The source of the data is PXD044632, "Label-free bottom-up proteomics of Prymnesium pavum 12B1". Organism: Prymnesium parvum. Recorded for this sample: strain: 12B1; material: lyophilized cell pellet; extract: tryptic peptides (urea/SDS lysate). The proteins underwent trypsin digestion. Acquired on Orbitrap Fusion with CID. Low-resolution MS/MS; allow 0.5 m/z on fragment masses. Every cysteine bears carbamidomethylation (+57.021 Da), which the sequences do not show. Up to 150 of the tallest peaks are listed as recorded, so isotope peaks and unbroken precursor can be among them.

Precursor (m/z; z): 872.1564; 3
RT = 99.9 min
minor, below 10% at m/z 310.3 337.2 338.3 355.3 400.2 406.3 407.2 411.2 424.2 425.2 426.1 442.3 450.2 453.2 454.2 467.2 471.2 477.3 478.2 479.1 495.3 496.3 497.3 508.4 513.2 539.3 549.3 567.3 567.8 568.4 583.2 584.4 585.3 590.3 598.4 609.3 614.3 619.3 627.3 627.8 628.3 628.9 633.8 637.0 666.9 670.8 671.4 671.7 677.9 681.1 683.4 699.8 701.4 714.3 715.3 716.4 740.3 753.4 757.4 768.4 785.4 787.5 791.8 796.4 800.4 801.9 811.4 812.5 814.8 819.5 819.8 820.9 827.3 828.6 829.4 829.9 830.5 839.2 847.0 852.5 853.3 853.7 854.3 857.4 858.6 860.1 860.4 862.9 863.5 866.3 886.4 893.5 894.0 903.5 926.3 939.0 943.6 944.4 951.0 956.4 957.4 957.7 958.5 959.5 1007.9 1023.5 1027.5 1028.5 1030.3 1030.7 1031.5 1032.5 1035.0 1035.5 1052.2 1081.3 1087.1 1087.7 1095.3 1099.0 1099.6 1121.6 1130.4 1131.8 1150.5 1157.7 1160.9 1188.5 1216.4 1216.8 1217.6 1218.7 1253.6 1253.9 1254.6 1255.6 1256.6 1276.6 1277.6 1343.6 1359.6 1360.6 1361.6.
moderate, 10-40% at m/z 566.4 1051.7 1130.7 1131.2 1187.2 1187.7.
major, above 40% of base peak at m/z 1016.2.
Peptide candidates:
#1 QLISAAPGAITLLVSRPDAAAPTGAPR (90%)
Mods: none
Formula: C115H196N34O35
Theoretical neutral mass: 2613.4602 Da
Error: -4.9 ppm
Matched intensity: 53%
Protein match: PDZ domain-containing protein (AB1Y20_016104, A0AB34K2N4)
Location: 171-197
Taxon: Prymnesium parvum
Measured neutral mass: 2613.447 Da
Order not shown by the fragments: Q1-L2, P7-I10, T11-D18, A19-R27
Fragment annotation:
mz,ion
337.2,b3-H2O
338.3,b3-NH3
355.3,b3
495.3,b5-H2O
496.3,b5-NH3
497.3,b5-NH3 isotope
566.4,b6-H2O
584.4,b6
585.3,b6 isotope
677.9,y21(3+)
811.4,y9
812.5,y9 isotope
847.0,y17(2+)
866.3,precursor-H2O(3+)
893.5,b18-H2O(2+)
1016.2,y21(2+)
1051.7,y22(2+)
1087.1,y23(2+)
1130.7,y24(2+)
1187.2,y25(2+)